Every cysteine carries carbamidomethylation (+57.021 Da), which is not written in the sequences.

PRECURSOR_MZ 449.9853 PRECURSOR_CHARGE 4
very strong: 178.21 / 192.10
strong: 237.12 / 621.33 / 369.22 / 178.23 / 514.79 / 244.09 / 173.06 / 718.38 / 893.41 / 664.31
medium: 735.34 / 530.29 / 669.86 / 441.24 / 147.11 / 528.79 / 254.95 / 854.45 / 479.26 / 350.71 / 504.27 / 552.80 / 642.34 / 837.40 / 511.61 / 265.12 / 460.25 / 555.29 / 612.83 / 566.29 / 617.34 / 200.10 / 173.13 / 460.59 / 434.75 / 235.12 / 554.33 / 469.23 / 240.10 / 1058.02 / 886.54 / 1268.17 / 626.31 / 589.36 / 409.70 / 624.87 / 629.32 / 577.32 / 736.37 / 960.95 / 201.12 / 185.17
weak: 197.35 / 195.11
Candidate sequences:
- YTPPPHHIGK[+114.0429]GEPRP: 99%
Formula: C81H121N25O22
Calculated mass: 1795.9118 Da
Error: +0.2 ppm
Cleavages seen: 8 of 14
Measured neutral mass: 1795.912 Da
Residues whose order the peaks leave open: Y1-T2, H7-I8, G9-K10, G11-E12, P13-P15
Explained peaks:
a2 237.12
b2 265.12
y3 369.22
PPHH internal 469.23
y12^3 479.26
y13^3 511.61
y9^2 552.80
y5 555.29
PPPHH internal 566.29
b10-H2O^2 612.83
y10^2 621.33
y11^2 669.86
y12^2 718.38
y7 854.45

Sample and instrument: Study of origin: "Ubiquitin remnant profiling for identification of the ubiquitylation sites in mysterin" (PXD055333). Sample from Homo sapiens. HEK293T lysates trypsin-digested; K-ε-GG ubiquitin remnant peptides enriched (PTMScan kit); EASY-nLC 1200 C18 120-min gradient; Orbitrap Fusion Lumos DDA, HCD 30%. Recorded for this sample: strain: HEK293T; material: cells; genotype: mysterin RING finger mutant (H4014N) overexpression; extract: K-ε-GG ubiquitin remnant peptide enrichment. The proteins had been digested by trypsin. Which instrument and fragmentation? Orbitrap Fusion Lumos and HCD.